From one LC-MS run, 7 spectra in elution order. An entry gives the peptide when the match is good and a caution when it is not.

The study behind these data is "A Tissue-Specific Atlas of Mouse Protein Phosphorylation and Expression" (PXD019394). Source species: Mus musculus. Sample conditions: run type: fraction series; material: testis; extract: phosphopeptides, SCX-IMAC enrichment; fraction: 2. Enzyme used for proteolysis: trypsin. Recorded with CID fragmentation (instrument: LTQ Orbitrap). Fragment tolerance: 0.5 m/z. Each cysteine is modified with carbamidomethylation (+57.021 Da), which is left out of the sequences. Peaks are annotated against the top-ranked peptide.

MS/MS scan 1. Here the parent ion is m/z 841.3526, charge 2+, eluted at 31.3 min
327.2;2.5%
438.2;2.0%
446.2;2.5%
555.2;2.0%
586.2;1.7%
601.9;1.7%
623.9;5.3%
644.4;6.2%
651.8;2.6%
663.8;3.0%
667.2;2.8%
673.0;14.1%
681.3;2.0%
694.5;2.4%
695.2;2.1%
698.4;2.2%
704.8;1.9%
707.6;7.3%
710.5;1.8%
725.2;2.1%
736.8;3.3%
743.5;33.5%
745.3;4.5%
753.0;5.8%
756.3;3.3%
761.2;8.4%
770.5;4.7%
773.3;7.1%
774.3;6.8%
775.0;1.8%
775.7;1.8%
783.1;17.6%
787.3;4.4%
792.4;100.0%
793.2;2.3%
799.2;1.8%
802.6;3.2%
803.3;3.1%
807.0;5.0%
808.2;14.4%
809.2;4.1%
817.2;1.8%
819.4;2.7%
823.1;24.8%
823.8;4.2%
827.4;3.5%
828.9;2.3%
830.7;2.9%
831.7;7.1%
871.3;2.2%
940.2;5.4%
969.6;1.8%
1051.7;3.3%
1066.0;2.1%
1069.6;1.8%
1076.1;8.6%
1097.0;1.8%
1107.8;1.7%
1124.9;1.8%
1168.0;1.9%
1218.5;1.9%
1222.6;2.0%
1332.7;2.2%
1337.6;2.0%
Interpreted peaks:
m/z 446.2: y4
m/z 644.4: y6 +PT
m/z 673.0: y11²⁺
m/z 756.3: y12²⁺ +S(ph)
m/z 871.3: b7
m/z 327.2: y3-H2O
m/z 623.9: y11-H3PO4²⁺
m/z 783.1: y13-H2O²⁺
m/z 773.3: b7-H3PO4
m/z 940.2: b8-H3PO4
m/z 792.4: prec-H3PO4²⁺
Putative peptide: VAS(ph)PRS(ph)LS(ph)PTTPTK
P(correct): 90%
Formula: C62H111N18O30P3; Bonds covered: 5 of 13; Stretches of unproven order: V1-A2, P4-L7, P9-T10, T11-K14

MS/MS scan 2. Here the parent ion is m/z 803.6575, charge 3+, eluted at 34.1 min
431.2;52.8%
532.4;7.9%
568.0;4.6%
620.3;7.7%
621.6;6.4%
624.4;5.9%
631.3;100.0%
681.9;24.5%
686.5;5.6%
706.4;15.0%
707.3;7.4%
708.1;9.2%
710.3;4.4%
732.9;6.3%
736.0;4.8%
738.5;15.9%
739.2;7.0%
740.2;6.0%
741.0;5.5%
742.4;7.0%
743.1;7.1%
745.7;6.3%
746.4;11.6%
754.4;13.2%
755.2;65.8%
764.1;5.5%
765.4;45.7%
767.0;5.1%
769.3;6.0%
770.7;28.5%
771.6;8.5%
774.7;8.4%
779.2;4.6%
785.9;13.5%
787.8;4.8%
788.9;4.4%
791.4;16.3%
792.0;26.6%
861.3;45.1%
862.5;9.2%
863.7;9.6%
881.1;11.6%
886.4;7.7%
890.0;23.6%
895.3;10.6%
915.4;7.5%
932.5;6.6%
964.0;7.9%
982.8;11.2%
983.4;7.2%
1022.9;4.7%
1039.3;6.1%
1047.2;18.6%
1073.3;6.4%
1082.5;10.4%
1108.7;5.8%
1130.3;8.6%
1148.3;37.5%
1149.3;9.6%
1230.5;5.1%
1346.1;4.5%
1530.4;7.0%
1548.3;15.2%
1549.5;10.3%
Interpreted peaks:
m/z 620.3: y5
m/z 861.3: y8 +PGS
m/z 431.2: y8²⁺
m/z 532.4: y10²⁺ +SD
m/z 631.3: y12²⁺ +PT
m/z 681.9: y13²⁺ +T
m/z 739.2: y14²⁺ +D
m/z 890.0: y17²⁺ +GDE
m/z 982.8: y19²⁺ +GE
m/z 1047.2: b10
m/z 1148.3: b11 +T
m/z 1548.3: b15
m/z 774.7: b15²⁺
m/z 895.3: b18²⁺ +PGS
m/z 1082.5: b21²⁺ +CLT
m/z 746.4: y7-H2O
m/z 881.1: y17-H2O²⁺
m/z 1130.3: b11-H2O
m/z 1530.4: b15-H2O
m/z 886.4: b18-H2O²⁺
m/z 1022.9: b20-H2O²⁺
m/z 1073.3: b21-H2O²⁺
m/z 862.5: y8+i
m/z 1149.3: b11+i
m/z 1549.5: b15+i
Putative peptide: ADEEGEGDEDTPTSDPGSCLTAR
P(correct): 90%
Formula: C93H145N27O46S; Bonds covered: 9 of 22; Stretches of unproven order: A1-E4, G5-E6, G7-E9, P12-T13, S14-D15, P16-S18, C19-T21, A22-R23

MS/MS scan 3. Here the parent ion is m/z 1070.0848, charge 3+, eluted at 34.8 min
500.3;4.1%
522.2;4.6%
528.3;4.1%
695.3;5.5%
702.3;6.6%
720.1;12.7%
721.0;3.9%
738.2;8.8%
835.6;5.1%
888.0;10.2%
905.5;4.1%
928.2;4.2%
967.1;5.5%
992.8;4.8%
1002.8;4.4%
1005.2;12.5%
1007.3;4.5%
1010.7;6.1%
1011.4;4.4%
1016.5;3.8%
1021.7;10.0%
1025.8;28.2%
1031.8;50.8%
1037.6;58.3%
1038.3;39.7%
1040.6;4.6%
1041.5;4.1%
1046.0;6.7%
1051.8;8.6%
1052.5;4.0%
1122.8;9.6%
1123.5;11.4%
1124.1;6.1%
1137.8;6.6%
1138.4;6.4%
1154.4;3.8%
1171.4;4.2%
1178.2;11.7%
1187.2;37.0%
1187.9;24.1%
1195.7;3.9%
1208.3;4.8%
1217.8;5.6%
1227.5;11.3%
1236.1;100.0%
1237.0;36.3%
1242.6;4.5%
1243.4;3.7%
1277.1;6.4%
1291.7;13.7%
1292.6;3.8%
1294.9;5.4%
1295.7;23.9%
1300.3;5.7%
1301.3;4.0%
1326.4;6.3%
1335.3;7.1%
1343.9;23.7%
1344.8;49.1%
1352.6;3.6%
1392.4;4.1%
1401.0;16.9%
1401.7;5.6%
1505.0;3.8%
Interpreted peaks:
m/z 528.3: y4
m/z 695.3: y5 +S(ph)
m/z 888.0: y15²⁺
m/z 967.1: y17²⁺ +SA
m/z 1122.8: y20²⁺ +PQS
m/z 1187.9: y21²⁺ +E
m/z 1236.1: y22²⁺ +P
m/z 1343.9: y24²⁺ +SE
m/z 1401.0: y25²⁺ +L
m/z 522.2: b5
m/z 738.2: b7 +SE
m/z 500.3: y9-H3PO4²⁺
m/z 1025.8: y19-H3PO4²⁺
m/z 1138.4: y21-H3PO4²⁺
m/z 1171.4: b11-H2O
m/z 1291.7: y23-H2O²⁺ or b25-H3PO4²⁺
m/z 1037.6: prec-H3PO4³⁺
Putative peptide: SYSALSEPEPQSSAS(ph)QS(ph)SGASEADS(ph)PRQK
P(correct): 25%
Could also be: SYSALSEPEPQSSAS(ph)QSS(ph)GASEADS(ph)PRQK (10%); SYSALSEPEPQSS(ph)ASQS(ph)SGASEADS(ph)PRQK (10%); SYSALSEPEPQSSASQS(ph)S(ph)GASEADS(ph)PRQK (10%); none of these (45%)
These differ only in where the modification sits.

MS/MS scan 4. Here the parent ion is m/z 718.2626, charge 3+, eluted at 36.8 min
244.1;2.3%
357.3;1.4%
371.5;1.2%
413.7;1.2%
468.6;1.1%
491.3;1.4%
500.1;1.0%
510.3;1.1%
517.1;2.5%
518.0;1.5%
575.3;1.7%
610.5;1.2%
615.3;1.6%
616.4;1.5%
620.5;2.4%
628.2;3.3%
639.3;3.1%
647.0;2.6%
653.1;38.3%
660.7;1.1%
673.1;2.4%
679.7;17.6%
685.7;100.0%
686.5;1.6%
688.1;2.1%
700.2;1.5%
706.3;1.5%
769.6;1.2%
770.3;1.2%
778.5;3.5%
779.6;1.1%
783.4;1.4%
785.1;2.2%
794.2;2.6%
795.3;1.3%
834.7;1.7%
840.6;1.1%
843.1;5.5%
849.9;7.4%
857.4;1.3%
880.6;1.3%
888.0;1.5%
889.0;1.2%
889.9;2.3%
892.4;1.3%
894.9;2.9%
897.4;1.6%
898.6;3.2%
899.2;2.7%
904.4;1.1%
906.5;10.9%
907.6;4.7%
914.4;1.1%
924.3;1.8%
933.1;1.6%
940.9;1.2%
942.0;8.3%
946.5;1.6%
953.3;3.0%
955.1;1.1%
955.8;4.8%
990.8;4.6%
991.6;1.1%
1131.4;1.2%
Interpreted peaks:
m/z 778.5: y6
m/z 843.1: y13²⁺
m/z 990.8: y15²⁺ +S(ph)E
m/z 794.2: y13-H3PO4²⁺
m/z 942.0: y15-H3PO4²⁺
m/z 639.3: b11-H3PO4²⁺
m/z 849.9: b14-H3PO4²⁺
m/z 889.9: b14-H2O²⁺
m/z 906.5: b15-H3PO4²⁺
m/z 685.7: prec-H3PO4³⁺
m/z 779.6: y6+i
Putative peptide: TAS(ph)ETRS(ph)EGS(ph)EYEEIPK
P(correct): 60%
Could also be: TAS(ph)ET(ph)RSEGS(ph)EYEEIPK (25%); TASET(ph)RS(ph)EGS(ph)EYEEIPK (10%)
These differ only in where the modification sits.

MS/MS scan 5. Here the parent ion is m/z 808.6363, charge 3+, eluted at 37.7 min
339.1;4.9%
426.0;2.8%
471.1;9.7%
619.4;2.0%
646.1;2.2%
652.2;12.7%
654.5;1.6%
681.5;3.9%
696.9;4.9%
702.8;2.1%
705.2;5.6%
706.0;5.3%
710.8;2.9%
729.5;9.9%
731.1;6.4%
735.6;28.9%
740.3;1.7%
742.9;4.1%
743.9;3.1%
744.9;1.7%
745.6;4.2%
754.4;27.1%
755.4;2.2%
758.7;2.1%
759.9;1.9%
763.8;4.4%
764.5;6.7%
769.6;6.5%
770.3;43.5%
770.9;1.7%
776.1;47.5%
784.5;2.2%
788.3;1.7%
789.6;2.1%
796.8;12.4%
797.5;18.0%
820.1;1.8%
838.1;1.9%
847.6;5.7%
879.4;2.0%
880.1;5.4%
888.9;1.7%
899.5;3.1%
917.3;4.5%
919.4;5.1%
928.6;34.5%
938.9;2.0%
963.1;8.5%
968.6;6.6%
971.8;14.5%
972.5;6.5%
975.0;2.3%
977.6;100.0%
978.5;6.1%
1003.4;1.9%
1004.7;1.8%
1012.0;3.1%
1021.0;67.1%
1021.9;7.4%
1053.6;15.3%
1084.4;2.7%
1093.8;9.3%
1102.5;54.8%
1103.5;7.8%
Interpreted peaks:
m/z 710.8: y13²⁺
m/z 754.4: y14²⁺ +S
m/z 977.6: y18²⁺
m/z 652.2: y18³⁺
m/z 1021.0: y19²⁺ +S
m/z 1102.5: y20²⁺ +Y
m/z 735.6: y20³⁺
m/z 471.1: b4
m/z 731.1: b6 +PY
m/z 917.3: b8 +SV
m/z 705.2: y14-H3PO4²⁺
m/z 971.8: y19-H3PO4²⁺
m/z 729.5: y20-H2O³⁺
m/z 763.8: b15-H3PO4²⁺
m/z 928.6: y17²⁺ or y18-H3PO4²⁺
m/z 1053.6: b19²⁺ or y20-H3PO4²⁺
m/z 1093.8: y20-H2O²⁺ or y20-NH3²⁺
m/z 776.1: prec-H3PO4³⁺
Putative peptide: GYYSPYSVSGS(ph)GS(ph)TAGS(ph)RTGSR
P(correct): 15%
Could also be: GYYSPYSVSGSGSTAGS(ph)RT(ph)GS(ph)R (15%); GYYSPYSVSGSGS(ph)TAGS(ph)RTGS(ph)R (15%); GYYSPYSVS(ph)GSGS(ph)TAGS(ph)RTGSR (10%); none of these (45%)
These differ only in where the modification sits.

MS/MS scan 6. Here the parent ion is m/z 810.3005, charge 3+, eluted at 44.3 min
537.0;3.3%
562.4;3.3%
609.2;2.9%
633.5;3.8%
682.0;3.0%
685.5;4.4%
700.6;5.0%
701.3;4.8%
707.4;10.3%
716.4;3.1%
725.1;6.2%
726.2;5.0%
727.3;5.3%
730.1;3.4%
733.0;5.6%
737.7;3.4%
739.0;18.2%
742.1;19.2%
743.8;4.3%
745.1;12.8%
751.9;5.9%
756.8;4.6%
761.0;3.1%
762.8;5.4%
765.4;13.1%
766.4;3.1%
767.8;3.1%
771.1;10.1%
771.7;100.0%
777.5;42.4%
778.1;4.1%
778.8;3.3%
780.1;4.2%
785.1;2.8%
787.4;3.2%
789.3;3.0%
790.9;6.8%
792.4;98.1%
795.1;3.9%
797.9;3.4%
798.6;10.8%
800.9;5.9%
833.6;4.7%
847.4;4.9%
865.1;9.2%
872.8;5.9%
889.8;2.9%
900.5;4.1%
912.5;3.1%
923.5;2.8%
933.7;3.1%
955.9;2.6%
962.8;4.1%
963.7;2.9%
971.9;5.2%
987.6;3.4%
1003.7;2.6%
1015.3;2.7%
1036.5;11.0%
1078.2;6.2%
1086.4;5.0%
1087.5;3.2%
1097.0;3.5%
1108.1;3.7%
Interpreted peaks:
m/z 701.3: y6
m/z 900.5: y8 +AK
m/z 765.4: b12²⁺
m/z 865.1: b14²⁺ +AK
m/z 1036.5: b17²⁺ +LTE
m/z 1086.4: b9-H3PO4
m/z 751.9: b13-H3PO4²⁺
m/z 987.6: b17-H3PO4²⁺
m/z 777.5: prec-H3PO4³⁺
m/z 1087.5: b9-H3PO4+i
Putative peptide: FS(ph)HS(ph)YLSDSDTEAKLTETS(ph)A
P(correct): 15%
Could also be: FS(ph)HS(ph)YLSDSDTEAKLTET(ph)SA (10%); FSHSYLS(ph)DS(ph)DTEAKLTETS(ph)A (5%); FSHS(ph)YLS(ph)DSDTEAKLTETS(ph)A (5%); none of these (65%)
These differ only in where the modification sits.

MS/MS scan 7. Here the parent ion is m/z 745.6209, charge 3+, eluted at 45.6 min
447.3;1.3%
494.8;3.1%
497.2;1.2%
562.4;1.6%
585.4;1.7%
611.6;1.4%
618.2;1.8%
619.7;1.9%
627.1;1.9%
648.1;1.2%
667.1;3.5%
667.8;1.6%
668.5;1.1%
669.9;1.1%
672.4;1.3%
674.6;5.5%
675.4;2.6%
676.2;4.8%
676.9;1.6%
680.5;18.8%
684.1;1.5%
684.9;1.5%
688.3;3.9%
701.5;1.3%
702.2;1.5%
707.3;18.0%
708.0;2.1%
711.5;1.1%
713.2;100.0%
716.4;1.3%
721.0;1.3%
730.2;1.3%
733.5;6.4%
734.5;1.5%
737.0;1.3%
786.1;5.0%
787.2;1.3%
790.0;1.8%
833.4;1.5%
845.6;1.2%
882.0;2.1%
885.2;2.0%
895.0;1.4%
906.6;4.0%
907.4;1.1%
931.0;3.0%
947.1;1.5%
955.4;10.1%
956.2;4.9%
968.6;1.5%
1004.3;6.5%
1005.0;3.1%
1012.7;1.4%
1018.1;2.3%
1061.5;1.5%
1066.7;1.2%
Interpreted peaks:
m/z 786.1: y7
m/z 733.5: y12²⁺
m/z 931.0: y15²⁺ +S(ph)DL
m/z 1004.3: y16²⁺ +F
m/z 688.3: y7-H3PO4
m/z 882.0: y15-H3PO4²⁺
m/z 955.4: y16-H3PO4²⁺
m/z 713.2: prec-H3PO4³⁺
m/z 787.2: y7+i
Putative peptide: INFS(ph)DLDQRS(ph)IGS(ph)DSQGR
P(correct): 90%
Could also be: INFS(ph)DLDQRS(ph)IGSDS(ph)QGR (5%)
These differ only in where the modification sits.
Formula: C81H134N27O41P3; Bonds covered: 4 of 17; Stretches of unproven order: I1-N2, S4-L6, D7-I11, G12-R18